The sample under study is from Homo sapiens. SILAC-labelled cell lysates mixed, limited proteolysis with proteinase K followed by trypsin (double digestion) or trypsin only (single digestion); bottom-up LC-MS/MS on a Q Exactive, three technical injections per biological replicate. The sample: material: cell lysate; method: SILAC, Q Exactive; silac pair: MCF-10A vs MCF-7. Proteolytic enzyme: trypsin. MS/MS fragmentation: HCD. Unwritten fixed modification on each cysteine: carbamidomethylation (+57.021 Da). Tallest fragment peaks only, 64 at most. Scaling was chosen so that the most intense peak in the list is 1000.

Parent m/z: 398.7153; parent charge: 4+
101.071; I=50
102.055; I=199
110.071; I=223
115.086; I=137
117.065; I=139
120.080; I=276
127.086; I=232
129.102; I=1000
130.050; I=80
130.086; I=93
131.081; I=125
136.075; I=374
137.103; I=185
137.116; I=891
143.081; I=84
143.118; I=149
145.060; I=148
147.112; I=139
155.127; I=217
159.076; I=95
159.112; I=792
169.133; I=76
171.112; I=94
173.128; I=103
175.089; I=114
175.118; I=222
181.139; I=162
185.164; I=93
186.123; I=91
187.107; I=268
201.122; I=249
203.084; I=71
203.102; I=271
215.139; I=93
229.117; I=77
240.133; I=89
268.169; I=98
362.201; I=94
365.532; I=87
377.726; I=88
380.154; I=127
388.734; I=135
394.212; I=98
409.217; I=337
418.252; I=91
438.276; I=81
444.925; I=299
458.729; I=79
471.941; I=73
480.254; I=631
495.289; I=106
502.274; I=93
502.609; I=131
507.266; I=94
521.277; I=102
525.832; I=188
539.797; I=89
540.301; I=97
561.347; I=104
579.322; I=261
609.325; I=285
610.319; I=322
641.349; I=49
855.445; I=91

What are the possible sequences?
  SGDHRGKFKVASFR, probability 99%

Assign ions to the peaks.
110.071 immonium H, 117.065 a(2), 120.080 immonium F, 145.060 b(2), 175.118 y(1), 394.212 prec-H2O⁴⁺, 409.217 y(3), 444.925 y(11)³⁺, 480.254 y(4), 502.274 y(13)³⁺, 502.609 y(13)³⁺ isotope, 507.266 b(9)²⁺, 579.322 y(5)

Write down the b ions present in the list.
b2 and b9.

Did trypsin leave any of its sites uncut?
Yes, 3; the enzyme did not cut after R5, K7 and K9.

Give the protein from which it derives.
Phosphatidylethanolamine-binding protein 1 (PEBP1, P30086), residues 142 to 155.

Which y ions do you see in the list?
y1, y3, y4, y5, y11 and y13.